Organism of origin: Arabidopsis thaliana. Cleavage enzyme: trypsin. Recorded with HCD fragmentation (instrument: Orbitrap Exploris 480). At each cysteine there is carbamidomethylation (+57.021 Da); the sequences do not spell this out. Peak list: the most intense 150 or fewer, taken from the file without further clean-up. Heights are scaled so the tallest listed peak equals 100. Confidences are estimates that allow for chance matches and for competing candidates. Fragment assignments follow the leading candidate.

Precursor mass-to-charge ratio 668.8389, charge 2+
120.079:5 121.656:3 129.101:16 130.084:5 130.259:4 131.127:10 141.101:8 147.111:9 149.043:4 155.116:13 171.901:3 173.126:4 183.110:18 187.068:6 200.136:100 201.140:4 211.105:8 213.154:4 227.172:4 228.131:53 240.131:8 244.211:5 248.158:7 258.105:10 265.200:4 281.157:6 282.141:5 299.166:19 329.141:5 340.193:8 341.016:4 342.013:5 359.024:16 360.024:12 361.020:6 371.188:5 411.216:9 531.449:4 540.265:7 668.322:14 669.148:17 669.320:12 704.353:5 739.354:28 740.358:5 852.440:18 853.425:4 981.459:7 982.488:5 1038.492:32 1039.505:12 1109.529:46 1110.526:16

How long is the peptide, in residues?
Length: 12 residues.

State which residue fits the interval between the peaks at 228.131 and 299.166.
They sit 71.035 apart, and that matches alanine (A) (residue mass 71.037).

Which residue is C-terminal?
Lysine (K)

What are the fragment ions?
129.101: y1-H2O
130.084: y1-NH3
147.111: y1
187.068: internal-GE
200.136: a2
201.140: a2 isotope
211.105: b2-NH3
228.131: b2
248.158: y2
258.105: internal-QE
281.157: b3-H2O
282.141: b3-NH3
299.166: b3
329.141: internal-AQE
371.188: internal-LAGE
411.216: y3
540.265: y4
739.354: y6
740.358: y6 isotope
852.440: y7
981.459: y8
1038.492: y9
1109.529: y10
1110.526: y10 isotope

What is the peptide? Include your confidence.
NLAGEIAQEYTK (confident)

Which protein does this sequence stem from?
26S proteasome non-ATPase regulatory subunit 2 homolog A (RPN1A, Q9SIV2), residues 157 to 168.